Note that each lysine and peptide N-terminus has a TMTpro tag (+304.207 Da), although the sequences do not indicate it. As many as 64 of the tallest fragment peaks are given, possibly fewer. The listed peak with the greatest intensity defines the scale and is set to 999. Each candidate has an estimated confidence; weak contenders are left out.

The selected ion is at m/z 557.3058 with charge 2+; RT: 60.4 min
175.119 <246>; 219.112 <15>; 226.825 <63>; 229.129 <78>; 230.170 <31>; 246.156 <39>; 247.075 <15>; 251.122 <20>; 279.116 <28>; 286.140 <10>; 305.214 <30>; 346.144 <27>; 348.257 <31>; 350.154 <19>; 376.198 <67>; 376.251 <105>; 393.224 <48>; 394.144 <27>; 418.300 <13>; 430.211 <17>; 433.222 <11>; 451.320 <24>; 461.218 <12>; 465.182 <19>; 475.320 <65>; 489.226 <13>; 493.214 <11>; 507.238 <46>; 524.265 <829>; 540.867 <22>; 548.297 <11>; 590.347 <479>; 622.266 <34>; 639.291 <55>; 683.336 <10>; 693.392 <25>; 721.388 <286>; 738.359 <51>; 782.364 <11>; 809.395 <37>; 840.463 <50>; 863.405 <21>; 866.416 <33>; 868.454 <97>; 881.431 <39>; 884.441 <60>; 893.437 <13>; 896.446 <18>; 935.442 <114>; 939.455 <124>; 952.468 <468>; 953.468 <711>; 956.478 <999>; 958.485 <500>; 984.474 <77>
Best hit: AVDMFAR
Confidence: 99%
Chemical formula: C43[13C]7H81N11[15N]2O13S | Bond coverage: 6 of 6 | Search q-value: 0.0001 | Organism: Bdellovibrio bacteriovorus
Assignments: 175.119 y(1); 219.112 internal FA; 229.129 y(2)-NH3; 246.156 y(2); 247.075 internal DM; 251.122 internal MF-CO; 279.116 internal MF; 305.214 tag ion; 346.144 internal VDM; 348.257 a(1); 350.154 internal MFA; 376.198 y(3)-NH3; 376.251 b(1); 393.224 y(3); 394.144 internal DMF; 465.182 internal DMFA; 475.320 b(2); 493.214 internal VDMF; 507.238 y(4)-NH3; 524.265 y(4); 548.297 prec-H2O++; 590.347 b(3); 622.266 y(5)-NH3; 639.291 y(5); 693.392 a(4); 721.388 b(4); 738.359 y(6); 840.463 a(5); 868.454 b(5)

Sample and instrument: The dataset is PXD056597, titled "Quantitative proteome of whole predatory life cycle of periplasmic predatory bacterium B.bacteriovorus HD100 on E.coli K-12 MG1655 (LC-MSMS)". The sample was sourced from Bdellovibrio bacteriovorus HD100. Sample conditions: strain: HD100 and K-12 MG1655; material: cell pellet; genotype: wild type; medium: Ca/HEPES buffer. The protease here was trypsin. Data were collected on Orbitrap Fusion Lumos.